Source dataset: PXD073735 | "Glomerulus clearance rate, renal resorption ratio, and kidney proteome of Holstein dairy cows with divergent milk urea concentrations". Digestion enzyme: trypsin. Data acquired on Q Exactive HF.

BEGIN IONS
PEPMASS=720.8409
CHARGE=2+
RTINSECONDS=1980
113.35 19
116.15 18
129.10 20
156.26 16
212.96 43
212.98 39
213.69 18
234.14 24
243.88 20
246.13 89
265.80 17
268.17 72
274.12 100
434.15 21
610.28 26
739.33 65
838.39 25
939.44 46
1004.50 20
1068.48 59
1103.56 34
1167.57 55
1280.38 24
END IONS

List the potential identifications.
VC(+71.04)VETVESGAM(+15.99)TK
P(correct): 99%

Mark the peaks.
274.12 b2+; 246.13 a2+; 739.33 y7+; 1068.48 y10+; 1167.57 y11+; 939.44 y9+; 610.28 y6+; 838.39 y8+; 129.10 y1-H2O+

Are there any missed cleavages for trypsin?
Missed cleavages: none.

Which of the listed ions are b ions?
b2.

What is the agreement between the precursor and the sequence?
Since the calculated m/z is 720.8391, the error works out to +2.5 ppm.